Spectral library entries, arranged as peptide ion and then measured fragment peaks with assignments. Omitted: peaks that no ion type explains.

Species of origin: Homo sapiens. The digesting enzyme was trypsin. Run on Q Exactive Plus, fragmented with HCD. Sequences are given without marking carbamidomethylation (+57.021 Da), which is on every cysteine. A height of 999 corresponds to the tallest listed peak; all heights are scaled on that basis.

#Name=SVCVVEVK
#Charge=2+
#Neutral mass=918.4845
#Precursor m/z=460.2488
| peak_mz | Height | ion |
| --- | --- | --- |
| 102.055 | 17 | Imm-E |
| 129.102 | 81 | y1-H2O |
| 130.086 | 74 | y1-NH3 |
| 133.043 | 140 | Imm-C(cam) |
| 147.112 | 104 | y1 |
| 159.112 | 999 | a2 |
| 171.149 | 11 | internal VV-CO |
| 187.107 | 114 | b2 |
| 199.144 | 12 | internal VV |
| 201.123 | 29 | internal VE-CO |
| 228.170 | 10 | y2-H2O |
| 229.117 | 65 | internal VE |
| 232.111 | 173 | internal VC-CO |
| 246.180 | 151 | y2 |
| 260.106 | 164 | internal VC |
| 328.186 | 53 | internal VVE |
| 347.136 | 39 | b3 |
| 357.212 | 74 | y3-H2O |
| 359.173 | 89 | internal VCV |
| 367.197 | 35 | y6(2+) |
| 375.223 | 55 | y3 |
| 474.290 | 144 | y4 |
| 488.216 | 141 | internal CVVE |
| 573.359 | 94 | y5 |
| 733.389 | 292 | y6 |
END
Posterior probability: 99%